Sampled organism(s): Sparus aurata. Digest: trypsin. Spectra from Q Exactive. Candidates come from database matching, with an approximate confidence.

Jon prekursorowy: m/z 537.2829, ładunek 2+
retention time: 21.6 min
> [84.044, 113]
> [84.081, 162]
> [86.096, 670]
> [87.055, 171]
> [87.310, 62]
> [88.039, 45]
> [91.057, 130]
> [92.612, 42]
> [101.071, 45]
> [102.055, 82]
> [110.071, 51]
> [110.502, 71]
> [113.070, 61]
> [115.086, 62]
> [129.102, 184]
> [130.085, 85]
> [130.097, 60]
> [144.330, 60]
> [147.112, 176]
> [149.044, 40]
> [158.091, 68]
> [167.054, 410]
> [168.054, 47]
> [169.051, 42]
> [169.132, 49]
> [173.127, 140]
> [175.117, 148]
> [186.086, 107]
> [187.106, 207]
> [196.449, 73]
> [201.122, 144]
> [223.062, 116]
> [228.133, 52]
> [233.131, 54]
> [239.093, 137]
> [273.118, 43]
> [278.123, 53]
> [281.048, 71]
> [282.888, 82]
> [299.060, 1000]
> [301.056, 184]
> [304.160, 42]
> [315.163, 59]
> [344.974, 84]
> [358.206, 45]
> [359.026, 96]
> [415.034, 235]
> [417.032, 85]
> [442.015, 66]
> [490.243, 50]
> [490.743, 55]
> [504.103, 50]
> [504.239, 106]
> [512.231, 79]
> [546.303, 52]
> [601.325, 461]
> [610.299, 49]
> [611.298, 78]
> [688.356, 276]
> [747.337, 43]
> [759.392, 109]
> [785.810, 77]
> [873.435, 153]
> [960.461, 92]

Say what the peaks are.
imm L/I: 86.10
y5: 601.33
y6: 688.36
imm N: 87.06
y8: 873.44
y1: 175.12
b2: 201.12
a2: 173.13
imm E-H2O: 84.04
y7: 759.39
y9: 960.46
imm E: 102.06
y1-NH3: 158.09
b3: 315.16
int SNA: 273.12
y2: 304.16

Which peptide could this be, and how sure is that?
LSNASPTVER
Match confidence: 0.99